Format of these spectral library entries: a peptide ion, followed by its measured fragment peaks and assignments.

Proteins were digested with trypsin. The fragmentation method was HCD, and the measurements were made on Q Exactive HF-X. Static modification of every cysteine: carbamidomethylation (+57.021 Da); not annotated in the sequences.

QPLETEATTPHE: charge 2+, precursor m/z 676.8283
110.073 365 imm(H)
129.104 70
147.115 94
175.121 85
181.100 91
195.091 147
207.127 90 internal-PH-CO
208.111 185 b2-H2O
209.095 158 b2-NH3
215.141 90 internal-LE-CO
231.101 76 internal-ET
235.123 229 internal-PH
243.137 278 internal-LE
251.152 71
285.124 317 y2
294.185 214
300.931 88
309.135 74
322.181 86 b3-NH3
326.177 92
333.197 114
334.200 148
343.166 157
344.167 164
352.177 63
364.166 98 y3-H2O
368.166 59
380.172 253
382.178 999 y3
385.093 83
423.225 101
447.241 104
448.243 237
451.219 220 b4-NH3
459.226 60
468.232 67
483.225 135 y4
502.256 132
513.291 103
530.254 86
534.263 103
535.268 134
552.276 81 b5-NH3
563.267 345
577.288 83
580.299 70
584.274 132 y5
594.295 161 b11-H2O++
631.265 130
637.301 64 y6-H2O
648.281 171
655.313 230 y6
658.358 79
658.818 88
659.312 180
663.311 94
667.825 936 precursor-H2O++
784.360 165 y7
885.408 328 y8
935.460 85
953.473 215 b9-H2O
954.461 66 b9-NH3
1014.454 116 y9
1127.531 97 y10
Chance of being right: 99%

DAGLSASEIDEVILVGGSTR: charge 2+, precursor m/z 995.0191
120.083 68
129.104 76
133.088 156
147.115 86
185.167 197 internal-VI-CO
187.074 104 b2
200.142 78
213.163 125 internal-VI
228.137 77
244.096 452 b3
258.147 74 internal-GLS
286.142 112
300.943 81
329.187 178 a4
343.163 88
357.182 128 b4
363.193 209
384.156 186
385.212 143
420.225 82 y4
426.203 71 b5-H2O
428.257 67
444.215 116 b5
456.251 117
470.304 68
476.279 173
477.247 999 y5
497.242 109 b6-H2O
515.249 108 b6
537.310 70
555.322 122
576.318 358 y6
632.371 112
640.385 131
668.413 89
689.402 430 y7
713.319 72 b8-H2O
721.432 78
731.329 77 b8
739.447 125
802.489 341 y8
848.442 80
901.556 140 y9
915.522 72
949.492 91
1030.605 132 y10
1036.530 290
1037.533 320
1135.600 269
1136.601 395
1145.633 428 y11
1248.690 144
1249.692 310
1258.718 333 y12
1319.722 280
1320.726 574
1326.785 390
1387.763 162 y13
1433.826 90
1474.794 316 y14
1475.779 180
1490.832 238
1545.838 150 y15
1632.863 260 y16
Chance of being right: 90%

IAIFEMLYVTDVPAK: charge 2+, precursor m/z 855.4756
120.083 114 imm(F)
129.104 103 y1-H2O
147.115 130 y1
157.136 171 a2
185.131 593 b2
187.147 48
215.142 64
227.179 45
233.168 117 internal-IF-CO
242.153 64
244.169 133
253.194 100
261.164 90 internal-IF
268.169 189 internal-VPA
277.123 160 internal-FE
286.180 215
298.217 333 b3
300.921 54
315.207 999 y3
328.228 45
332.201 66 internal-AIF
353.260 63
355.240 58
357.254 42
371.272 60
381.255 196
390.207 152 internal-IFE
399.266 232
408.160 94
414.278 202 y4
417.291 52 a4
445.285 51 b4
454.237 48
461.247 177 internal-AIFE
470.341 97
479.210 62
484.356 47
486.295 43
494.338 44
512.352 66
521.249 84 internal-IFEM
527.327 45
529.307 132 y5
558.272 45
574.334 58 b5
590.849 46
592.289 184
617.411 47
630.355 241 y6
705.373 202 b6
714.395 113
729.426 258 y7
827.480 129
868.438 58
892.489 551 y8
1005.575 293 y9
1070.638 436
1136.617 260 y10
1181.677 94
1182.666 50
1198.704 123
1265.662 244 y11
1311.783 61
1412.734 285 y12
Chance of being right: 99%

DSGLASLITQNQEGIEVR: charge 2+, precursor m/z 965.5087
133.088 116
157.136 375 internal-LA-CO
175.122 275 y1
185.131 204 internal-LA
201.126 90 internal-SL
207.079 94
242.081 210 b3-H2O
242.154 304 internal-GLA
258.149 94 internal-SGL
260.091 222 b3
270.185 118
272.170 68
274.191 233 y2
320.165 72
327.244 198
329.188 163 internal-SGLA
341.223 117
343.166 76
345.182 178 a4
355.239 188
361.203 73
373.177 271 b4
403.236 345 y3
416.220 81 a5
426.198 92
442.194 165
444.215 253 b5
454.309 173
456.254 68
513.234 170 b6-H2O
531.249 159 b6
555.281 207
567.397 72
572.304 67
573.345 277 y5
585.290 192
608.309 79
626.324 343 b7-H2O
629.371 604
638.363 93
644.335 218 b7
702.386 160 y6
703.349 92
739.413 84 b8-H2O
742.456 355
757.419 114 b8
830.449 130 y7
841.528 302
850.409 128
944.492 351 y8
975.615 170
1011.635 204
1016.530 296
1072.551 285 y9
1145.577 108
1169.582 71
1173.602 999 y10
1195.771 68
1286.688 581 y11
1301.670 75
1388.707 79
1399.771 171 y12
1486.807 248 y13
1557.854 117 y14
Chance of being right: 99%

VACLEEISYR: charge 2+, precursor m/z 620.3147
102.057 94 imm(E)
110.073 71
120.083 107
129.104 358
130.088 122
130.100 117
133.045 563 imm(C(cam))
136.078 149 imm(Y)
143.120 487 a2
147.115 321
171.115 337 b2
175.122 163 y1
185.131 75
215.142 88 internal-LE-CO
232.079 139 internal-AC
240.138 193
242.154 63
242.190 70
243.136 77 internal-LE
244.097 119
246.131 478 internal-CL-CO
246.184 191
260.201 316
261.094 243
274.127 222 internal-CL
279.141 83
331.148 478 b3
338.186 78 y2
342.154 87
342.209 85
343.165 113
345.163 64 internal-ACL
353.221 67
359.271 110
360.163 301
360.273 118
370.251 69
403.169 92 internal-CLE
425.221 329 y3
474.270 70
483.340 83
491.322 67
526.253 116 y8-H2O++
535.260 139 y8++
538.306 288 y4
561.296 149
563.312 68
596.420 64
598.365 79
602.352 328
667.350 442 y5
672.328 77
690.340 368
711.465 83
778.381 95 y6-H2O
781.377 225
796.395 999 y6
860.448 65
880.438 64
909.480 685 y7
937.469 108
1054.575 76
1069.511 473 y8
1140.552 202 y9
Chance of being right: 99%